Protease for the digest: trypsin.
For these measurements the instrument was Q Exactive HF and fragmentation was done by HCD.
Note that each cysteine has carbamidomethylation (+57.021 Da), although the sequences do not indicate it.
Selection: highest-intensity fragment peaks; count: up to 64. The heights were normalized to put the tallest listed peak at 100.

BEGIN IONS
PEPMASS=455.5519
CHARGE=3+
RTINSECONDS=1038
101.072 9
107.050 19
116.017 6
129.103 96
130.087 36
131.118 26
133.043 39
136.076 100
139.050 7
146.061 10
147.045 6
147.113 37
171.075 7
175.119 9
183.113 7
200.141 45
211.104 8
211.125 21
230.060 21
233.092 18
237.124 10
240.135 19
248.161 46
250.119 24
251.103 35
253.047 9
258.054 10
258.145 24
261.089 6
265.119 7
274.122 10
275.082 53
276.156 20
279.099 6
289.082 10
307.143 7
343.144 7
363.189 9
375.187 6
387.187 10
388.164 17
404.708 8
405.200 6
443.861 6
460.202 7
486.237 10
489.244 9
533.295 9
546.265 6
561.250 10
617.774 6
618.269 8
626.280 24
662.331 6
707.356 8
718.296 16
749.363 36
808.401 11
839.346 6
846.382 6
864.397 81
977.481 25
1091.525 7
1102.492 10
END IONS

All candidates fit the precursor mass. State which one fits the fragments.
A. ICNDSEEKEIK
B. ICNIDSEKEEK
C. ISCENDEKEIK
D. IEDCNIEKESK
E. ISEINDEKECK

Pick B, ICNIDSEKEEK.

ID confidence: 99%
Matched peaks: y1-18 = 129.103 | y1-17 = 130.087 | imm(C(cam)) = 133.043 | y1 = 147.113 | y2-18 = 258.145 | b2 = 274.122 | y2 = 276.156 | y6^2 = 375.187 | y3-18 = 387.187 | b3 = 388.164 | y3 = 405.200 | internal-DSEK = 460.202 | y8^2 = 489.244 | y4 = 533.295 | y9^2 = 546.265 | y10-17^2 = 617.774 | y10^2 = 626.280 | y5 = 662.331 | y6 = 749.363 | y7-18 = 846.382 | y7 = 864.397 | y8 = 977.481 | y9 = 1091.525